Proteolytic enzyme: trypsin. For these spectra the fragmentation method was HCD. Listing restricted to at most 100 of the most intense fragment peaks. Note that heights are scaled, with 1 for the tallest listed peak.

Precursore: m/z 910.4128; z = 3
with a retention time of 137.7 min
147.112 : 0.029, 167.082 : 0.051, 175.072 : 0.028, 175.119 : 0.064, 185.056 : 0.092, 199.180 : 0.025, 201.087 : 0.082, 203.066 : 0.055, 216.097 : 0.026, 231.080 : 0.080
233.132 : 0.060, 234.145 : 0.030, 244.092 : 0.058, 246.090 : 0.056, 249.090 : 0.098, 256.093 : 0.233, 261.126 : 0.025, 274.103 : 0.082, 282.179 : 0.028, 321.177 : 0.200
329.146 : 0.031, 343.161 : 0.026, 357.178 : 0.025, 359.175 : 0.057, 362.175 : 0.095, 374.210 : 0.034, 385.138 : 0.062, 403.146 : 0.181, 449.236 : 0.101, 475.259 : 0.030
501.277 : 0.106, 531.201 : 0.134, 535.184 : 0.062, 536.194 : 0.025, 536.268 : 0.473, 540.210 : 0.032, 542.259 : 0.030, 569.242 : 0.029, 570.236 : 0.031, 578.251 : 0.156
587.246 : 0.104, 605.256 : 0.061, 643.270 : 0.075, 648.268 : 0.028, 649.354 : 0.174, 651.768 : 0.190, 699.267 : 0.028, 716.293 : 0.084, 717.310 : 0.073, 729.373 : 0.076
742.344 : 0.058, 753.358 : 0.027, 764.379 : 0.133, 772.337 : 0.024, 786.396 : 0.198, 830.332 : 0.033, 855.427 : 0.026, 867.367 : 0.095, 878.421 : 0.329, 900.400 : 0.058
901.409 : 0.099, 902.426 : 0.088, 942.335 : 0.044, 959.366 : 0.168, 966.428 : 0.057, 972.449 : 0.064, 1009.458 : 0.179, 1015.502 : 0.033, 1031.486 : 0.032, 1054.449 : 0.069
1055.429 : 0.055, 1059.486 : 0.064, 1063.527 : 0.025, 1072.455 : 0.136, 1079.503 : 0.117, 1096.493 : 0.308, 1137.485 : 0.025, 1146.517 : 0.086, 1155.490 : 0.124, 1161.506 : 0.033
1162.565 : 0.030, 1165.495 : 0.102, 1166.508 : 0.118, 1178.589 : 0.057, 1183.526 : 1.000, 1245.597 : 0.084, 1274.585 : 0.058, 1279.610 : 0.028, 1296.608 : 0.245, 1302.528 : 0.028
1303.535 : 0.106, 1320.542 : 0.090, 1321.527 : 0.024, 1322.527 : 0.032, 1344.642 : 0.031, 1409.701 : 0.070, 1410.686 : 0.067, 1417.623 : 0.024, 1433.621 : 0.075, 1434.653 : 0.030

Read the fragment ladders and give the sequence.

Taking the precursor at m/z 910.4128 with its charge of 3+, we get a neutral mass of 2728.217 Da.

From the C-terminus, the y series, with water plus one proton (19.018) as its origin:
y1 147.112: +128.094 = K
y2 234.145: +87.033 = S
y3 321.177: +87.032 = S
y4 449.236: +128.059 = Q
y5 536.268: +87.032 = S
y6 649.354: +113.086 = L/I
y7 764.379: +115.025 = D
y8 878.421: +114.042 = N
y9 1009.458: +131.037 = M
y10 1096.493: +87.035 = S
y11 1183.526: +87.033 = S
y12 1296.608: +113.082 = L/I
y13 1409.701: +113.093 = L/I
Whole peptide (MH+) minus the last y ion: 1319.52 = an open gap

b ladder, read from the N-terminal end, beginning with a proton (1.007):
b2 203.066: +202.059 = tentatively A + M, or D + S, order unknown
b3 274.103: +71.037 = A
b4 403.146: +129.043 = E
b5 531.201: +128.055 = Q
b ion 830.332: +299.131 = an open gap
b ion 959.366: +129.034 = E
b ion 1072.455: +113.089 = L/I
b ion 1320.542: +248.087 = tentatively M(+15.99) + T, order unknown
b ion 1433.621: +113.079 = L/I

Together the steps give [202.059 Da]AEQ[299.131 Da]EL[248.087 Da]LLSSMNDLSQSSK, with each open stretch written as its mass. Leu and Ile weigh the same, so both are written L.

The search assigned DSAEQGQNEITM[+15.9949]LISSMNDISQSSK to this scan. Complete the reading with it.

DS weighs 202.059, for the gap of 202.059.
GQN weighs 299.123, for the gap of 299.131.
TM[+15.9949] weighs 248.083, for the gap of 248.087.
The whole peptide comes to 2728.217 Da, against 2728.217 measured.

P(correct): 99%
Ions assigned: 147.11 = y1, 175.07 = a2, 185.06 = b2-18, 201.09 = int AE, 203.07 = b2, 216.10 = int SQ, 231.08 = int TM[+15.9949]-18, 233.13 = int M[+15.9949]L-28, 234.15 = y2, 244.09 = int NE, 249.09 = int TM[+15.9949], 256.09 = b3-18, 261.13 = int M[+15.9949]L, 274.10 = b3, 321.18 = y3, 329.15 = int AEQ, 343.16 = int NDI, 357.18 = int NEI, 362.18 = int ITM[+15.9949], 374.21 = int M[+15.9949]LI, 385.14 = b4-18, 403.15 = b4, 449.24 = y4, 475.26 = int ITM[+15.9949]L, 531.20 = b5, 536.27 = y5, 649.35 = y6, 764.38 = y7, 830.33 = b8, 878.42 = y8, 942.34 = b9-17, 959.37 = b9, 1009.46 = y9, 1054.45 = b10-18, 1055.43 = b10-17, 1072.46 = b10, 1096.49 = y10, 1155.49 = b11-18, 1166.51 = y11-17, 1183.53 = y11, 1296.61 = y12, 1302.53 = b12-18, 1320.54 = b12, 1409.70 = y13, 1433.62 = b13
Apparently also in the isolation window: NMITGAAQMDGAILVVSSADGPMPQTR (3+, m/z 911.11): 175.12 = y1, 246.09 = b2, 359.18 = b3, 501.28 = y4, 729.37 = y6, 786.40 = y7, 1059.49 = y10, 1146.52 = y11, 1161.51 = b12, 1245.60 = y12, 1274.59 = b13